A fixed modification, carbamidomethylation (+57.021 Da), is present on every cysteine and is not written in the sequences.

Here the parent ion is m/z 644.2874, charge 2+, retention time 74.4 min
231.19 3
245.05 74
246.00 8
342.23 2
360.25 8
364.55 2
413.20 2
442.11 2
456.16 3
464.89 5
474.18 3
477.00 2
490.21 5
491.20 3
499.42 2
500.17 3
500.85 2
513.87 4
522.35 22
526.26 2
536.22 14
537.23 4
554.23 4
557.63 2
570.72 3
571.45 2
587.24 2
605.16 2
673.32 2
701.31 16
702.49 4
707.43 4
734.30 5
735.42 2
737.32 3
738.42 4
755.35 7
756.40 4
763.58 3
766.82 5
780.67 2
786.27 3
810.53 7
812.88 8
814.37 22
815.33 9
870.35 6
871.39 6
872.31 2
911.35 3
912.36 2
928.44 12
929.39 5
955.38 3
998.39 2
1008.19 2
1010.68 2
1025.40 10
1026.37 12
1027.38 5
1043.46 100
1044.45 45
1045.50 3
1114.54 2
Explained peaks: {"b8": 1043.46, "y2": 245.05, "b8 13C": 1044.45, "b6": 814.37, "b8^2+": 522.35, "b5": 701.31, "b4-18": 536.22, "b7": 928.44, "b8-17": 1026.37, "b8-18": 1025.40, "b6 13C": 815.33, "y3": 360.25, "y7": 871.39, "b8-17 13C": 1027.38, "y6": 734.30, "b7 13C": 929.39, "b5 13C": 702.49, "b4": 554.23, "b7-17": 911.35, "y4": 474.18, "y4-18": 456.16, "y5": 587.24, "a5": 673.32, "y6 13C": 735.42, "y7 13C": 872.31}
Assignment: [Acetyl]-MDKHFINDPE
Conf.: 0.99
Chemical formula: C56H82N14O19S | Theoretical neutral mass: 1286.5601 Da | Precursor mass error: +0.1 ppm | Cleavages seen: 6 of 9 | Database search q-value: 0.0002 | Taxon: Schizosaccharomyces pombe | Order not shown by the fragments: M1-K3, P9-E10

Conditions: Sample species: Schizosaccharomyces pombe OY26. Proteolytic enzyme: Glu-C. The peptide ions were fragmented by CID; the mass spectrometer was LTQ Orbitrap Elite. MS2 resolution: low (0.5 m/z tolerance).